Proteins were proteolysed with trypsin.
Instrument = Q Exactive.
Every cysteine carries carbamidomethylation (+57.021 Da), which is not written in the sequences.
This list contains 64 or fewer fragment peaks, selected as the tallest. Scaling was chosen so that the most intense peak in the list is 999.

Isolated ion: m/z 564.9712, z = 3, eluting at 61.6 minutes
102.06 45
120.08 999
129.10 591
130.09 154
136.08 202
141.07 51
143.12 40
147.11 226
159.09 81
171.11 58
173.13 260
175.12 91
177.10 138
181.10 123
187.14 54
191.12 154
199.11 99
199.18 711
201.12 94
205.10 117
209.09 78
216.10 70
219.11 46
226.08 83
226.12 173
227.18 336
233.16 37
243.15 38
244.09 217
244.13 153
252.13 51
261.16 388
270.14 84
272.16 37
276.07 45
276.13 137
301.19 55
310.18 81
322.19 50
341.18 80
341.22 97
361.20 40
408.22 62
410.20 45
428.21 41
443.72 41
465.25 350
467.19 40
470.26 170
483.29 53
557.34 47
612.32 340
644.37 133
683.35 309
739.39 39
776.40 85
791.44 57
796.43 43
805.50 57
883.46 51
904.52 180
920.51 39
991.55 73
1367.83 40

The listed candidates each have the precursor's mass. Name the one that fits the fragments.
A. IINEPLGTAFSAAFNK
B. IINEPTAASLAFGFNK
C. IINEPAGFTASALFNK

Answer B: IINEPTAASLAFGFNK. Matching the b and y ions to the spectrum gives 7 for A, 12 for B and 7 for C.

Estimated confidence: firm, 99%
What each peak is:
| m/z | ion |
|---|---|
| 102.06 | Imm-E |
| 120.08 | Imm-F |
| 129.10 | y1-H2O |
| 130.09 | y1-NH3 |
| 147.11 | y1 |
| 171.11 | int(PT-CO) |
| 173.13 | int(SL-CO) |
| 177.10 | int(FG-CO) |
| 181.10 | int(PT-H2O) |
| 191.12 | int(AF-CO) |
| 199.11 | int(PT) |
| 199.18 | a2 |
| 201.12 | int(SL) |
| 205.10 | int(FG) |
| 216.10 | int(NE-CO) |
| 219.11 | int(AF) |
| 226.08 | int(NE-H2O) |
| 227.18 | b2 |
| 243.15 | y2-H2O |
| 244.09 | int(NE) |
| 244.13 | y2-NH3 |
| 252.13 | int(PTA-H2O) |
| 261.16 | y2 |
| 270.14 | int(PTA) |
| 272.16 | int(ASL) |
| 276.13 | int(AFG) |
| 341.18 | int(PTAA) |
| 341.22 | b3 |
| 408.22 | y3 |
| 428.21 | int(PTAAS) |
| 465.25 | y4 |
| 470.26 | b4 |
| 612.32 | y5 |
| 683.35 | y6 |
| 739.39 | b7 |
| 796.43 | y7 |
| 883.46 | y8 |